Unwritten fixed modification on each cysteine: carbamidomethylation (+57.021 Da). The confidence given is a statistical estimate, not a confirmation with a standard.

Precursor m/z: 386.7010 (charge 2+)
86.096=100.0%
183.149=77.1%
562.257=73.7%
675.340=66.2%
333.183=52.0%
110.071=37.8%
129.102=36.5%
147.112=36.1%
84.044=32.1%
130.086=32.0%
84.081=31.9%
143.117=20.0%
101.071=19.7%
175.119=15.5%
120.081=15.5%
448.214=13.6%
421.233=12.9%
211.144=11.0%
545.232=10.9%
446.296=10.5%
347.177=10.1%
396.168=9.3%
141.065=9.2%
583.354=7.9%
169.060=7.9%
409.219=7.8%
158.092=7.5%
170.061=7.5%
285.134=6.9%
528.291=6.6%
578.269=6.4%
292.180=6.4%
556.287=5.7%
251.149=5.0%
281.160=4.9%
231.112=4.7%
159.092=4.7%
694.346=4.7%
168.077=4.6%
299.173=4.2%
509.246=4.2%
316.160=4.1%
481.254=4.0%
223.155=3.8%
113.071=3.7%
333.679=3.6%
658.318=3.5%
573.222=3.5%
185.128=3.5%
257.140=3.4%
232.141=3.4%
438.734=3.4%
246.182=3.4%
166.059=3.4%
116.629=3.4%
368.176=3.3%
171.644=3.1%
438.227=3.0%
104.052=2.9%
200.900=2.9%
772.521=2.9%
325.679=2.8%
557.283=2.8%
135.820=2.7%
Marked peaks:
86.096  imm L/I
158.092  y1-NH3
175.119  y1
183.149  a2
211.144  b2
232.141  y2
316.160  y3-NH3
448.214  y4
545.232  y5-NH3
562.257  y5
658.318  y6-NH3
675.340  y6
Peptide call: PLNDTGR
Confidence: very strong
Alternative assignments: nothing close
Molecular formula: C31H53N11O12
Theoretical neutral mass: 771.3875 Da
Cleavages seen: 5 of 6
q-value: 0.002
Precursor neutral mass: 771.387 Da
Order not shown by the fragments: D4-T5

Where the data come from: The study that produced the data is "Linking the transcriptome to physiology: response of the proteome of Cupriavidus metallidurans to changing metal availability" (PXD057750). Sample organism: Cupriavidus metallidurans CH34. Sample details: medium: Tris-buffered mineral salt medium with sodium gluconate. Proteins were subjected to digestion with trypsin. Recorded with HCD fragmentation (instrument: Orbitrap Exploris 480).